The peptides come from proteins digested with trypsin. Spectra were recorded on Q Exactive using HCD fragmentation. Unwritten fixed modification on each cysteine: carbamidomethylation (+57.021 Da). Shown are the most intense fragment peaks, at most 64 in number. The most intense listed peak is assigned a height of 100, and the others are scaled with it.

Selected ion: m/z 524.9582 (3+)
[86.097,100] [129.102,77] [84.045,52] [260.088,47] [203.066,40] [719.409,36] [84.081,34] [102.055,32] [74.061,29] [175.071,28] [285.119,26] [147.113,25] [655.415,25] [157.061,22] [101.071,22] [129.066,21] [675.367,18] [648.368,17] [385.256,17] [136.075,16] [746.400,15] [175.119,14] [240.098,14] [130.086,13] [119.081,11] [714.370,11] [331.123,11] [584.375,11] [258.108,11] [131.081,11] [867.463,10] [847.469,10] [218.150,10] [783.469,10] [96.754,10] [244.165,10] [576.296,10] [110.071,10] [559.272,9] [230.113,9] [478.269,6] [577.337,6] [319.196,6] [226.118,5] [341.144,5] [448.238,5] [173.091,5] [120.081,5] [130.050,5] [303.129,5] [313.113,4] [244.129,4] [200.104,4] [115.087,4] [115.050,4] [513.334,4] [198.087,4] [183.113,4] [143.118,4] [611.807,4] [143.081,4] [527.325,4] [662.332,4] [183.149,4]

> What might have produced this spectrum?
TQKVEQLAVQETAK
How sure: confident, 99%

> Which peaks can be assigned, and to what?
147.113 (y1), 74.061 (y1++), 218.150 (y2), 319.196 (y3), 448.238 (y4), 576.296 (y5), 675.367 (y6), 746.400 (y7), 230.113 (b2), 714.370 (b6), 129.102 (y1-H2O), 130.086 (y1-NH3), 559.272 (y5-NH3), 84.045 (immonium E-H2O), 84.081 (immonium K-NH3), 86.097 (immonium L/I), 101.071 (immonium Q), 102.055 (immonium E)
Likely interfering peptide: SDGAAAVM[+15.9949]LAK (2+, m/z 525.27): 203.066 (b2), 260.088 (b3), 331.123 (b4), 478.269 (y4), 577.337 (y5), 648.368 (y6), 719.409 (y7), 847.469 (y9)